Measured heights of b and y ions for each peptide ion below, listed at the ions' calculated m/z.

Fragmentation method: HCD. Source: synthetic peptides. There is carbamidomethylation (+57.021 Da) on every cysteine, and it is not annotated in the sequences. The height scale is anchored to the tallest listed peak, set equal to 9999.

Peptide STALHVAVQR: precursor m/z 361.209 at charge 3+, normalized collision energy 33
473.283 9999 y(4), 572.352 9608 y(5), 355.209 4907 y(6)++, 709.410 3071 y(6)
175.119 2817 y(1), 402.246 1698 y(3), 303.178 955 y(2), 189.087 794 b(2)
411.751 450 y(7)++, 822.494 435 y(7), 447.269 388 y(8)++, 497.793 228 y(9)++
510.267 91 b(5), 260.124 61 b(3), 255.637 60 b(5)++, 201.627 55 y(3)++

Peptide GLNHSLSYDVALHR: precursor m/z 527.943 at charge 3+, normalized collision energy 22
496.299 9999 y(4), 494.230 6254 b(9)++, 987.453 5537 b(9), 425.262 5117 y(3)
298.187 3964 y(5)++, 543.764 2688 b(10)++, 710.394 2607 y(6), 312.178 2204 y(2)
595.367 2182 y(5), 709.363 2096 b(7), 248.653 2041 y(4)++, 649.336 1999 y(11)++
706.357 1919 y(12)++, 579.283 1797 b(11)++, 355.701 1669 y(6)++, 580.807 1482 y(10)++
704.354 1158 b(13)++, 437.233 1091 y(7)++, 622.331 1032 b(6), 175.119 1028 y(1)
1086.521 987 b(10), 480.749 835 y(8)++, 872.426 691 b(8), 171.113 660 b(2)
1157.559 657 b(11), 213.135 655 y(3)++, 537.291 449 y(9)++, 422.215 413 b(4)
311.669 352 b(6)++, 436.717 329 b(8)++, 355.185 266 b(7)++, 285.156 230 b(3)

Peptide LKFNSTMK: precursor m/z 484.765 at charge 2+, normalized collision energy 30
727.344 9999 y(6), 428.223 3564 y(7)++, 580.276 1258 y(5), 855.439 1177 y(7)
242.186 1055 b(2), 147.113 804 y(1), 278.153 621 y(2), 466.233 616 y(4)
379.201 384 y(3), 389.255 327 b(3), 822.418 114 b(7), 590.330 39 b(5)
503.298 38 b(4)

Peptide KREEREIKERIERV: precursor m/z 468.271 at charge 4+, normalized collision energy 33
486.279 9999 y(11)+++, 414.246 3186 b(3), 443.265 2269 y(10)+++, 452.257 1345 b(10)+++
336.711 1337 y(5)++, 350.198 1199 b(5)++, 586.343 1156 y(9)++, 529.293 859 y(12)+++
521.822 842 y(8)++, 599.831 787 b(9)++, 532.965 741 b(12)+++, 516.314 713 y(4)
543.289 698 b(4), 465.280 488 y(7)++, 414.720 475 b(6)++, 285.203 371 b(2)
274.187 330 y(2), 471.262 318 b(7)++, 401.233 305 y(6)++, 535.309 283 b(8)++
403.230 277 y(3), 118.086 166 y(1), 348.217 121 y(8)+++

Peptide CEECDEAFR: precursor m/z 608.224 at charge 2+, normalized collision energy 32
926.367 9999 y(7), 797.325 5986 y(6), 290.081 4775 b(2), 637.294 3169 y(5)
522.267 2912 y(4), 393.224 2420 y(3), 1055.410 2106 y(8), 175.119 1897 y(1)
419.123 1883 b(3), 322.187 1183 y(2), 399.166 292 y(6)++

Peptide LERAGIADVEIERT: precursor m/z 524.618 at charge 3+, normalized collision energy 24
647.336 9999 y(5), 518.293 7543 y(4), 826.442 7055 b(8), 413.725 4755 b(8)++
405.209 3542 y(3), 640.378 2074 b(6), 711.415 1827 b(7), 925.510 1676 b(9)
463.259 1667 b(9)++, 861.431 1428 y(7), 527.780 1376 b(10)++, 373.706 1367 y(6)++
746.404 1366 y(6), 276.167 1128 y(2), 1054.553 1112 b(10), 259.650 674 y(4)++
527.294 593 b(5), 356.211 446 b(7)++, 584.322 444 b(11)++, 726.894 408 b(13)++
324.172 348 y(5)++, 399.235 338 b(3), 932.468 337 y(8), 243.134 329 b(2)
665.360 289 y(12)++, 320.692 261 b(6)++, 729.881 259 y(13)++, 431.219 225 y(7)++
120.066 209 y(1), 466.738 200 y(8)++, 470.272 160 b(4)

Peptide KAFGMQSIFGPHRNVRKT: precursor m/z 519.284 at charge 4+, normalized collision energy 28
606.341 9999 y(10)++, 706.399 3369 y(12)++, 120.066 2922 y(1), 532.807 2494 y(9)++
750.360 1516 b(7), 535.270 1294 b(5), 662.883 1286 y(11)++, 404.563 1218 y(10)+++
504.297 838 y(8)++, 404.229 683 b(4), 375.684 512 b(7)++, 770.429 468 y(13)++
486.587 320 b(13)+++, 649.344 278 y(17)+++, 332.168 265 b(6)++, 863.444 265 b(8)
864.460 246 y(15)++, 471.269 228 y(12)+++, 200.139 194 b(2), 442.258 193 y(11)+++

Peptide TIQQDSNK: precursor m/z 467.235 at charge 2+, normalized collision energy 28
719.332 9999 y(6), 215.139 3530 b(2), 591.273 2093 y(5), 360.170 1351 y(6)++
463.215 1265 y(4), 348.188 1195 y(3), 147.113 1090 y(1), 416.712 501 y(7)++
261.156 438 y(2), 343.198 415 b(3), 832.416 179 y(7)

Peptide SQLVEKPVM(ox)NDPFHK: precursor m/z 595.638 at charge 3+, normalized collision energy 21
785.408 9999 y(13)++, 216.098 5786 b(2), 728.866 4729 y(12)++, 679.332 1952 y(11)++
329.182 1843 b(3), 528.293 810 y(4), 428.250 545 b(4), 614.811 410 y(10)++
629.311 358 b(11)++, 550.763 162 y(9)++, 757.363 150 y(6), 819.901 135 b(14)++
1100.519 125 y(9), 264.650 124 y(4)++, 557.293 115 b(5), 147.113 101 y(1)
284.172 60 y(2), 514.776 56 b(9)++, 904.398 56 y(7), 452.703 55 y(7)++
1257.614 50 b(11), 643.320 39 y(5)

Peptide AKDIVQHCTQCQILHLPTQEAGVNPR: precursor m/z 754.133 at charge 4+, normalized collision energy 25
938.797 9999 y(24)+++, 534.775 9936 y(10)++, 1068.543 8715 y(10), 542.305 7470 y(5)
742.384 7177 y(7), 613.342 6562 y(6), 973.490 6332 b(16)++, 801.063 5356 b(20)+++
916.948 5331 b(15)++, 611.635 5288 b(15)+++, 824.742 4191 b(21)+++, 649.329 4025 b(16)+++
200.139 2876 b(2), 900.455 2761 y(23)+++, 848.419 2746 b(14)++, 735.335 2695 b(12)++
870.443 2561 y(8), 758.049 2245 b(19)+++, 862.760 2226 y(22)+++, 715.363 1863 b(18)+++
272.172 1857 y(2), 787.051 1737 y(20)+++, 981.496 1705 y(25)+++, 716.389 1627 y(13)++
791.877 1627 b(13)++, 981.005 1510 y(17)++, 386.215 1321 y(3), 1031.529 1319 y(18)++
659.847 1138 y(12)++, 435.725 1081 y(8)++, 527.261 1064 b(9)++, 175.119 1035 y(1)
315.166 997 b(3), 485.283 866 y(4)